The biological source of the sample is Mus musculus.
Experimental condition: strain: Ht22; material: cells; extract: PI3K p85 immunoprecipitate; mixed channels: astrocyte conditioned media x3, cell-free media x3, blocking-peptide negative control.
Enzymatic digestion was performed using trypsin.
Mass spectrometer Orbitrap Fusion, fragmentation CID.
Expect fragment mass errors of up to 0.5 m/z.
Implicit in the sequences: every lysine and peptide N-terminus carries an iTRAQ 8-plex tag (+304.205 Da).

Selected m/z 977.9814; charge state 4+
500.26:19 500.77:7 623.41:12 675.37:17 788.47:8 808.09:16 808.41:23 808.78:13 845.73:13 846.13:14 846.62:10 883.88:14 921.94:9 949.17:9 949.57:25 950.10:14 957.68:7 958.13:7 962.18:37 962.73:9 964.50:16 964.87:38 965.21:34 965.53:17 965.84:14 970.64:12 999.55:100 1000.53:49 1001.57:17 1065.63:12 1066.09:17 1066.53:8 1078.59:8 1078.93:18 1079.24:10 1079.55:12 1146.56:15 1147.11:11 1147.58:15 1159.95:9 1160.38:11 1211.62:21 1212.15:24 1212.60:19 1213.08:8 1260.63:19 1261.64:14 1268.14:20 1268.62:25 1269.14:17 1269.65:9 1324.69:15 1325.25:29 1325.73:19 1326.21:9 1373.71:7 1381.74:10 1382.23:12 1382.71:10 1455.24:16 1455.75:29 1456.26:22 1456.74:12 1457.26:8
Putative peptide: ADNNFNKEQQNAFYEILNM(ox)PNLNEEQR with an M+1 precursor
Estimated confidence: tentative, 40%
Close rivals: ADNNFNKEQQN(deam)AFYEILNM(ox)PNLNEEQR [speculative, 10%]; ADNN(deam)FNKEQQNAFYEILNM(ox)PNLNEEQR [speculative, 10%]; ADN(deam)NFNKEQQNAFYEILNM(ox)PNLNEEQR [speculative, 10%]
Fragment ions under the best match: 500.26: y8^2 | 675.37: y5 | 788.47: y6 | 808.41: y13^2 | 999.55: y8 | 1000.53: y8 M+1 | 1065.63: b13^2 | 1146.56: y9 | 1147.11: b14^2 | 1211.62: b15^2 | 1260.63: y10 | 1261.64: y10 M+1 | 1268.62: b16^2 | 1324.69: b17^2 | 1373.71: y11 | 1381.74: b18^2 | 1455.24: b19^2